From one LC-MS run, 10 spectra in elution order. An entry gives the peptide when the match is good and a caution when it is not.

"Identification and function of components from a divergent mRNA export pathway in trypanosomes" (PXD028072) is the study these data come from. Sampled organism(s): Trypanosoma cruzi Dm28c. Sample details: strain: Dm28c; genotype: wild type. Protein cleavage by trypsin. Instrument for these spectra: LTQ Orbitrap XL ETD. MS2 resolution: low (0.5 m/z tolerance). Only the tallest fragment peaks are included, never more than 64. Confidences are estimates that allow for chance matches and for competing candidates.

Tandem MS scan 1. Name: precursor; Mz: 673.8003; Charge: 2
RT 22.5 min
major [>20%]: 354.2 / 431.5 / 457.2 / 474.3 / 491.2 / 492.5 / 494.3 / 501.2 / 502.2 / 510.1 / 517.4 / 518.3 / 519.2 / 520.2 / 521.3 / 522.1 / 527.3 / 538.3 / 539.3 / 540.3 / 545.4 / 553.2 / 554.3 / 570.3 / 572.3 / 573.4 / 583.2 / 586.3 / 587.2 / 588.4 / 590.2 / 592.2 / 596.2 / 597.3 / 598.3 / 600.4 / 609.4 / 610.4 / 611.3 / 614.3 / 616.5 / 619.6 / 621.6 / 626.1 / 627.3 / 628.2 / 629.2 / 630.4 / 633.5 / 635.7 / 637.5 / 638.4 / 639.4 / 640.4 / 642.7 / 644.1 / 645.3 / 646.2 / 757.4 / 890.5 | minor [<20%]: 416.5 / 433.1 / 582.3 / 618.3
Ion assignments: nothing assigned
Candidate sequences: no peptide assigned

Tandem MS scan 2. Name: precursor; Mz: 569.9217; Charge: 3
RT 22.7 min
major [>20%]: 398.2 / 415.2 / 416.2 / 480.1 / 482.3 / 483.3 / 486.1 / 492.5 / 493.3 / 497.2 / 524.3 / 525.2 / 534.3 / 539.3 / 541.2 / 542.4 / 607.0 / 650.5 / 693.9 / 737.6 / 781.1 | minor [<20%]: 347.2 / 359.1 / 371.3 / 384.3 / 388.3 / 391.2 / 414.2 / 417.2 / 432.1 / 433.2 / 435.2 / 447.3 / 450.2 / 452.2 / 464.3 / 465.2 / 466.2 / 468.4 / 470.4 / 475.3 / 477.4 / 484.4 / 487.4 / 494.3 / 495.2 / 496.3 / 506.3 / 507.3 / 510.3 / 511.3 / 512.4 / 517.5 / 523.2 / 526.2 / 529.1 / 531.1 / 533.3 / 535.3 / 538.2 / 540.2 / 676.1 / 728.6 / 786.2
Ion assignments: y9²⁺ (468.4), b5 (496.3), y12²⁺ (607.0), y14²⁺ (693.9), y15²⁺ (737.6), y16²⁺ (781.1)
Candidate sequences:
* FSSSSGYGGGSSRVC(cam)GR - 75%
* other - 25%

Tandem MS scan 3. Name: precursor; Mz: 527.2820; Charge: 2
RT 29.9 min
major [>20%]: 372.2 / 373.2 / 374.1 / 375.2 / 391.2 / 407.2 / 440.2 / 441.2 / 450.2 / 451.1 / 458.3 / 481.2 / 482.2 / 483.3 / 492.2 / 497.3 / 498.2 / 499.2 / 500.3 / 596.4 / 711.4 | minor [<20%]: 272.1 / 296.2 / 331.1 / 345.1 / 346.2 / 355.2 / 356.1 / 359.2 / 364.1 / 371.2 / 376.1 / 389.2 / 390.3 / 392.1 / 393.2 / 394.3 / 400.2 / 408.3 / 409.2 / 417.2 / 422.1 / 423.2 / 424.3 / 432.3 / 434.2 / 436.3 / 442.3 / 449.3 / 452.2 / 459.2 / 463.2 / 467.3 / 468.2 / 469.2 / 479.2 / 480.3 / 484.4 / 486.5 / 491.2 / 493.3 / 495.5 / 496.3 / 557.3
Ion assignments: b3 (272.1), b5 (458.3), b5 M+1 (459.2), y5-NH3 (480.3), y5 (497.3), y5 M+1 (498.2), b6 (557.3), y6 (596.4), y7 (711.4)
Candidate sequences:
* VGDADVPPGVK - 90%

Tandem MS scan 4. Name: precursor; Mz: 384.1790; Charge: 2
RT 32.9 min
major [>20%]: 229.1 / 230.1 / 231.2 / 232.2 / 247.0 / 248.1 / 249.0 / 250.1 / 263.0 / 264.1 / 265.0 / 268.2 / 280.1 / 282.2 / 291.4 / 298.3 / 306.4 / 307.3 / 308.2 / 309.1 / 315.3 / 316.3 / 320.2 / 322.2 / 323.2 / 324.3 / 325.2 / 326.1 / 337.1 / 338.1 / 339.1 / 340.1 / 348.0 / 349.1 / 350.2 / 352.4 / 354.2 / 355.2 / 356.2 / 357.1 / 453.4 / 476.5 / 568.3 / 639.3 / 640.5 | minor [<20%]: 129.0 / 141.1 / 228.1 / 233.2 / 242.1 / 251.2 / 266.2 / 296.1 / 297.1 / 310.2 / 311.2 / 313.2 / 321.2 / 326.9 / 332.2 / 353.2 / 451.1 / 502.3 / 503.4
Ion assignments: b2 (129.0), b4-H2O (297.1), b4 (315.3), y5²⁺ (320.2), y2 (322.2), y3 (453.4), y4 (568.3), y5 (639.3), y5 M+1 (640.5)
Candidate sequences:
* GAADMFR - 80%
* other - 20%

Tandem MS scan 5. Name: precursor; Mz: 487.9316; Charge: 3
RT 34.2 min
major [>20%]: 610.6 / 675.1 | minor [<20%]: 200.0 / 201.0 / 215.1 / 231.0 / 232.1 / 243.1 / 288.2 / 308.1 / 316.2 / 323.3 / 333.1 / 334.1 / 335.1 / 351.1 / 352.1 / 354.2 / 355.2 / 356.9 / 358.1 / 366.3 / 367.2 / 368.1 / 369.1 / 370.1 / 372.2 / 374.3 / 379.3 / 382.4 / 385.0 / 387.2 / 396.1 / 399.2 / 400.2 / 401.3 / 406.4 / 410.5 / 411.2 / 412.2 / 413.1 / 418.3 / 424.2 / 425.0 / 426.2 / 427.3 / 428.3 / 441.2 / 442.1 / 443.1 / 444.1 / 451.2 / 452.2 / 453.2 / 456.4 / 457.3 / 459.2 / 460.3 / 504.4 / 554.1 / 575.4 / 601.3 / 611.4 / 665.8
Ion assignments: nothing assigned
Candidate sequences: none found

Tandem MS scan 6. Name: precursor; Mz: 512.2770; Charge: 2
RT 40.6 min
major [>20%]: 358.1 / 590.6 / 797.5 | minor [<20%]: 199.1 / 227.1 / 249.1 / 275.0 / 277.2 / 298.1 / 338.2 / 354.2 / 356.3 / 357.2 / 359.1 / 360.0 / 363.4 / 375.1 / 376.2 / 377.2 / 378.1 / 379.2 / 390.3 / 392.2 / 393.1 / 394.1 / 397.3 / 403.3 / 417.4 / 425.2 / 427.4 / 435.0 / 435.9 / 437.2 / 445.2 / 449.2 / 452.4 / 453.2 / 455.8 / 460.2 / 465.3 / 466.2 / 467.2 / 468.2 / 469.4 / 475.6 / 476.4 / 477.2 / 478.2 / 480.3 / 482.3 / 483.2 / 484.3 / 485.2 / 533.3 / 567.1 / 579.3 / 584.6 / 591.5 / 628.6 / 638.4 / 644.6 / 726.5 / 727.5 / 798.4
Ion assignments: a2 (199.1), b2 (227.1), b3 (298.1), b4-H2O (427.4), b4 (445.2), y5 (579.3), y6 (726.5), y6 M+1 (727.5), y7 (797.5), y7 M+1 (798.4)
Candidate sequences:
* LIAFDTTSR - 75%
* other - 25%

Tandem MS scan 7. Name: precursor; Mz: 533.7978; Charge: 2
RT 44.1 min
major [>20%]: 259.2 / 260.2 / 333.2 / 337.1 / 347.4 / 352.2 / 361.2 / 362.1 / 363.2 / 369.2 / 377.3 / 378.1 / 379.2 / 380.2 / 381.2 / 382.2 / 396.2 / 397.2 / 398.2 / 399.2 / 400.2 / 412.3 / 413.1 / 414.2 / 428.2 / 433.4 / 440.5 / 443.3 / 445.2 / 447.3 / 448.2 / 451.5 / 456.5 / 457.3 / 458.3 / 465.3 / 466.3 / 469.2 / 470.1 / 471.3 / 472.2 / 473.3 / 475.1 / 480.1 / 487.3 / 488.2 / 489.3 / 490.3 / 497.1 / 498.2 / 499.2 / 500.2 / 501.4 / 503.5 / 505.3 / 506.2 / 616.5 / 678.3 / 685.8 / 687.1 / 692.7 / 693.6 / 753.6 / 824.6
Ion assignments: y2-NH3 (259.2), y6²⁺ (377.3), y8²⁺ (469.2), y5 (616.5), b6 (678.3), y6 (753.6), y7 (824.6)
Candidate sequences:
* (ac)-SLAHNLLEK - 55%
* other - 45%

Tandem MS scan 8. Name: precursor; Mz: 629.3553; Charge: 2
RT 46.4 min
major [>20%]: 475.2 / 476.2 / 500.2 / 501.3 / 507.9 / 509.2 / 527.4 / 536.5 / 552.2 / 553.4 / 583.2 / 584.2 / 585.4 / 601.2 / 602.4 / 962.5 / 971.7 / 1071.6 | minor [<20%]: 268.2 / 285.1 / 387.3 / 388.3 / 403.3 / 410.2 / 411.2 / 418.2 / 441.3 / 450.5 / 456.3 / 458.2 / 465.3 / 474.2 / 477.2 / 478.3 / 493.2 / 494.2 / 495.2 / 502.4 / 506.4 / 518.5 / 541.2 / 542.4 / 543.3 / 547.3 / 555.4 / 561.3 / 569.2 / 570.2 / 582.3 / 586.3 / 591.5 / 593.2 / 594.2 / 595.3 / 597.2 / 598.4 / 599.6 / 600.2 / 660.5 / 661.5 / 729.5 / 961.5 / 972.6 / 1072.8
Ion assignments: y3 (388.3), b5-H2O (410.2), y4 (501.3), y4 M+1 (502.4), y9²⁺ (507.9), y10²⁺ (536.5), y6 (729.5), y10 (1071.6), y10 M+1 (1072.8)
Candidate sequences:
* SVGPSTLDIIQK - 85%
* other - 15%

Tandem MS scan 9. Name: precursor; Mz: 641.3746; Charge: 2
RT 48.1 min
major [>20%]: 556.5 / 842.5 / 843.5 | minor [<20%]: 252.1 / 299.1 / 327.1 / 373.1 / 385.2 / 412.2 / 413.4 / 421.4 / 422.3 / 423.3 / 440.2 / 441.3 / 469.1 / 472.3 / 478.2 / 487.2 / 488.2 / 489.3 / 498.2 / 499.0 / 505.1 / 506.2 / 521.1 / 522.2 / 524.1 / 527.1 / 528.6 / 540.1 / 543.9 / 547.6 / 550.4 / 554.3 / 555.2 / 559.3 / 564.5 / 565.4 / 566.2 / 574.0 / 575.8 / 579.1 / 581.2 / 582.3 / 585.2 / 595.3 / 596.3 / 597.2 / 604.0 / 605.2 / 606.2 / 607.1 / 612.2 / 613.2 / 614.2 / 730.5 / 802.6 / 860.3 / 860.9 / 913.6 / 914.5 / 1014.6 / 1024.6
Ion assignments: a5 (412.2), b5-H2O (422.3), b5-H2O M+1 (423.3), b5 (440.2), b5 M+1 (441.3), y4 (472.3), y11-H2O²⁺ (547.6), y11²⁺ (556.5), y5 (559.3), y12²⁺ (585.2), y8 (842.5), y8 M+1 (843.5), y9 (913.6), y9 M+1 (914.5), y10 (1014.6)
Candidate sequences:
* IGPTAPDASVILK - 98%

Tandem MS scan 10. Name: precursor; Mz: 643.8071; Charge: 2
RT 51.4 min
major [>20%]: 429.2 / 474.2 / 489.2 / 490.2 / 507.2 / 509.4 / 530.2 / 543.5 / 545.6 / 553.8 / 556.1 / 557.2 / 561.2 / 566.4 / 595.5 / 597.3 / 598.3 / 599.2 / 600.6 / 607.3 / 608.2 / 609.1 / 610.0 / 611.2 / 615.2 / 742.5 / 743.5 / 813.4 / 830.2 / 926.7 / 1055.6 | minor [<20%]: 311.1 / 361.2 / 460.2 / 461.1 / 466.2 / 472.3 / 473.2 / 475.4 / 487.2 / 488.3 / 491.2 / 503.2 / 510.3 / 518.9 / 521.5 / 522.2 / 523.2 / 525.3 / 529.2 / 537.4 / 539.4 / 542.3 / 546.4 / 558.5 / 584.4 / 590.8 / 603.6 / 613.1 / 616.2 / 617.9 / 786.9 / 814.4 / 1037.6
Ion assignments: b3 (361.2), b4 (474.2), y5 (595.5), y6 (742.5), y7 (813.4), y7 M+1 (814.4), y8 (926.7), y9 (1055.6)
Candidate sequences:
* AC(cam)ELAFTEFAK - 85%
* other - 15%